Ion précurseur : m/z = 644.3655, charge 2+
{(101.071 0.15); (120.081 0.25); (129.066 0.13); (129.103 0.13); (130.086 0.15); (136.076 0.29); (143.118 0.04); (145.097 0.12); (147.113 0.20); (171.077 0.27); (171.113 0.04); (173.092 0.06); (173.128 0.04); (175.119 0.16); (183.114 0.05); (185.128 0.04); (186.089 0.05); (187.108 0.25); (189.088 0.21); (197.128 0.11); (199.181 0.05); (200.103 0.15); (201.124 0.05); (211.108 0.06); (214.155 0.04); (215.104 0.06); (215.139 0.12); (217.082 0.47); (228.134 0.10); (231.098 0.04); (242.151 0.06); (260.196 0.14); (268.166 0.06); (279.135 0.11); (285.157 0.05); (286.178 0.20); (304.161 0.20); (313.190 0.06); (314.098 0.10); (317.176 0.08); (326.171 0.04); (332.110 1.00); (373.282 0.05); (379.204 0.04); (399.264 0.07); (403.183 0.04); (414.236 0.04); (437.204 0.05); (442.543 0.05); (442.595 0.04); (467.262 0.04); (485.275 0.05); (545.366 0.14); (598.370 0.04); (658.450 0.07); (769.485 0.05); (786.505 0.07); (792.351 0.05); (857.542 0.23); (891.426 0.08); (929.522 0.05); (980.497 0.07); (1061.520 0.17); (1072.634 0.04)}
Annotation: 147.113 -> y1, 260.196 -> y2, 373.282 -> y3, 545.366 -> y5, 658.450 -> y6, 786.505 -> y7, 857.542 -> y8, 217.082 -> b2, 332.110 -> b3, 129.103 -> y1-H2O, 130.086 -> y1-NH3, 769.485 -> y7-NH3, 314.098 -> b3-H2O, 189.088 -> a2, 268.166 -> internal-ITA-H2O, 286.178 -> internal-ITA, 414.236 -> internal-AQIT, 101.071 -> imm. Q
Matches:
  TDDVAQITALLK | 0.99
Modified residues: none; Chemical formula: C56H98N14O20; Monoisotopic mass: 1286.7082 Da; Intensity explained: 46%; Bond coverage: 9 of 11; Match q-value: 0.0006; Protein: Probable sugar-binding periplasmic protein (HMPREF9195_00152, A0AA87NSF0); Protein positions: 42-53

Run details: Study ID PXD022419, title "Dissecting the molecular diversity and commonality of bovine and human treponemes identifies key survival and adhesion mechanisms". Experimental condition: organism: Treponema sp. T19; material: cell pellet. Peptides were produced with trypsin as the protease. The instrument in this experiment was Q Exactive.